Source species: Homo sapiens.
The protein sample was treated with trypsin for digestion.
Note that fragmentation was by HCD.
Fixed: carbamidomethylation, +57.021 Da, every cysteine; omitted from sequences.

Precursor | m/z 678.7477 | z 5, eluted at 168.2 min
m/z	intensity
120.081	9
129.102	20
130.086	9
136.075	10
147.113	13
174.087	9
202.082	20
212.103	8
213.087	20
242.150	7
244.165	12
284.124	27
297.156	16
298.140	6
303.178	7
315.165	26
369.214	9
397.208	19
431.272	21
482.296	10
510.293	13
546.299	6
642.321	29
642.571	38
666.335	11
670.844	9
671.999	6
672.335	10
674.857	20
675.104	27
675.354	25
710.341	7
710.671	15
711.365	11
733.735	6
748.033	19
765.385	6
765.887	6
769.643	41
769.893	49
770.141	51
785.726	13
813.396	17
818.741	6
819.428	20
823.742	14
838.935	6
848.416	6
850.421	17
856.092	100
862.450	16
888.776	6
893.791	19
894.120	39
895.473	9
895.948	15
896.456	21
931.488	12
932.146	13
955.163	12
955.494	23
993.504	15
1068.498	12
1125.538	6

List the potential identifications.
{"NSLPDALLPNLLDRTPNEEIDRQNDDQRK": "99%"}

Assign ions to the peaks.
129.102 is y(1)-H2O, 130.086 is y(1)-NH3, 147.113 is y(1), 174.087 is a(2), 202.082 is b(2), 284.124 is internal PDA, 297.156 is b(3)-H2O, 298.140 is b(3)-NH3, 315.165 is b(3), 397.208 is internal LPDA, 431.272 is y(3), 510.293 is internal PDALL, 546.299 is y(4), 671.999 is y(16)+++, 672.335 is y(16)+++ isotope, 710.341 is y(17)+++, 710.671 is y(17)+++ isotope, 711.365 is b(7), 748.033 is y(18)+++, 785.726 is y(19)+++, 823.742 is y(20)+++, 856.092 is y(21)+++, 893.791 is y(22)+++, 894.120 is y(22)+++ isotope, 931.488 is y(23)+++, 955.163 is y(24)+++, 955.494 is y(24)+++ isotope, 993.504 is y(25)+++

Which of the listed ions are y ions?
y1, y3, y4, y16, y17, y18, y19, y20, y21, y22, y23, y24 and y25.

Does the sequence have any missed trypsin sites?
3; cleavage was missed after R14, R22 and R28.